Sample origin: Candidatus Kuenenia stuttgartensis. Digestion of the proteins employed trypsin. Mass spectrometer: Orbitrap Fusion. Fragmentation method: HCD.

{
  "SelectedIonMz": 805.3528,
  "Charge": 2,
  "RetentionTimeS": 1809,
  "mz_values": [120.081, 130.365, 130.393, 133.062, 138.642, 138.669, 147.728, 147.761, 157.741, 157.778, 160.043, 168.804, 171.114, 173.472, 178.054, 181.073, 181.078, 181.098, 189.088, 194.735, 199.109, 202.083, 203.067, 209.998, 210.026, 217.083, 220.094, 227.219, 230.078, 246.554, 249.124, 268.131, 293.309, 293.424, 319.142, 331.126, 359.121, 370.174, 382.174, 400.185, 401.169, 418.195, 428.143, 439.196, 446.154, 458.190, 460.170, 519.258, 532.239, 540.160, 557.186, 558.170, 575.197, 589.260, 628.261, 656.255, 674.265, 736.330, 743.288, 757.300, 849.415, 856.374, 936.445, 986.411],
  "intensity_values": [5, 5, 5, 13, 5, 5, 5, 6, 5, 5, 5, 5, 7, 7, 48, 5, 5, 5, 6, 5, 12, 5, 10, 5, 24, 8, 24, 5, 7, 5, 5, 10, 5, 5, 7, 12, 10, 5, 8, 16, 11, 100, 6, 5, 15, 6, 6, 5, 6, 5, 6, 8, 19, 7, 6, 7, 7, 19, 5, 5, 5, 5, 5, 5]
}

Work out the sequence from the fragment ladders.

A neutral mass of 1608.691 Da follows from the precursor at m/z 805.3528 with charge 2+.

y ladder, starting at 19.018 for water plus a proton, read from the C-terminus:
y1 133.062: +114.044 = N
y2 220.094: +87.032 = S
y4 418.195: +198.101 = possibly P + T
y5 532.239: +114.044 = N
y6 589.260: +57.021 = G
y7 736.330: +147.070 = F
y8 849.415: +113.085 = L/I
y9 936.445: +87.030 = S
Interval from the last y ion to the full peptide (MH+): 673.25 = a gap, not read here

b series, reading in from the N-terminus, initial value a proton (1.007):
b2 217.083: +216.076 = possibly D + T, or E + S
b3 331.126: +114.043 = N
b4 446.154: +115.028 = D
b5 575.197: +129.043 = E
b6 674.265: +99.068 = V

That gives [gap 216.076]NDEVSLFGN[gap 198.101]SN; these steps do not settle the rest. I and L are not distinguished.

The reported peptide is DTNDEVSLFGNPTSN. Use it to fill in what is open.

DT accounts for the 216.076 gap (calc. 216.075).
PT accounts for the 198.101 gap (calc. 198.100).
Whole peptide: calculated 1608.690 Da, measured 1608.691.

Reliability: very strong
Annotated peaks: y1 = 133.06; y2 = 220.09; y4 = 418.20; y5 = 532.24; y6 = 589.26; y7 = 736.33; y8 = 849.42; y9 = 936.45; b2 = 217.08; b3 = 331.13; b4 = 446.15; b5 = 575.20; b6 = 674.27; y2-H2O = 202.08; y2-NH3 = 203.07; y4-H2O = 400.19; y4-NH3 = 401.17; b4-H2O = 428.14; b5-H2O = 557.19; b5-NH3 = 558.17; b6-H2O = 656.26; b7-H2O = 743.29; b8-H2O = 856.37; a2 = 189.09; int. PT-CO = 171.11; int. PT-H2O = 181.10; int. PT = 199.11; int. ND = 230.08; int. FGN = 319.14; int. NDE = 359.12; int. GNPT = 370.17; int. NDEV = 458.19; int. TNDE = 460.17; F immonium = 120.08